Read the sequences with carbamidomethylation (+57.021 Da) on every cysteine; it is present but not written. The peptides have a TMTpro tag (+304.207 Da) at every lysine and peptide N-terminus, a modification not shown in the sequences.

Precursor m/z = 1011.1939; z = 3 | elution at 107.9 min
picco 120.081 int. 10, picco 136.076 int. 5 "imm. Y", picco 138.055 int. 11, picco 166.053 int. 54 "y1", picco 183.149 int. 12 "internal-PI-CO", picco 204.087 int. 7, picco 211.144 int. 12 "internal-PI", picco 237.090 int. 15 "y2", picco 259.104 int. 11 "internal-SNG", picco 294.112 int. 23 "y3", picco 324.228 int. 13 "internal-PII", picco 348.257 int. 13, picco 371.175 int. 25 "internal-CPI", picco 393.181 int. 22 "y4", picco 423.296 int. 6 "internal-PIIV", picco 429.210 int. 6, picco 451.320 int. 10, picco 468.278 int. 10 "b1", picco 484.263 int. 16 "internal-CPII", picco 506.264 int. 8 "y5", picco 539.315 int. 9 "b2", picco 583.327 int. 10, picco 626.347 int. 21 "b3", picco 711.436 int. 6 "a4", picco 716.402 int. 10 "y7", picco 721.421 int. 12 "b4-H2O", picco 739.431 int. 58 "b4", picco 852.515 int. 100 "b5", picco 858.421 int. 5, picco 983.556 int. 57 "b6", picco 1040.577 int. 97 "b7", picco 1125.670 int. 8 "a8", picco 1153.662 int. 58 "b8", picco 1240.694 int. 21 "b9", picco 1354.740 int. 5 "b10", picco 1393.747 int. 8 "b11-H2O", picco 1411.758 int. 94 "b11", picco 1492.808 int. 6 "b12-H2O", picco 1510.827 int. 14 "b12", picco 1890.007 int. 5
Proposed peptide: YASILMGISNGVGTLSGMVCPIIVGAM(ox) (0.98)
Molecular formula: C126[13C]7H224N30[15N]2O39S4 | Theoretical neutral mass: 3030.5587 Da | Error: +0.4 ppm | Explained intensity: 91% | Neutral mass: 3030.560 Da | Order not shown by the fragments: G13-C20, P21-I22

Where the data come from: The biological source of the sample is Rattus norvegicus. Proteolysis was carried out with trypsin. The experiment used Q Exactive HF as its mass spectrometer.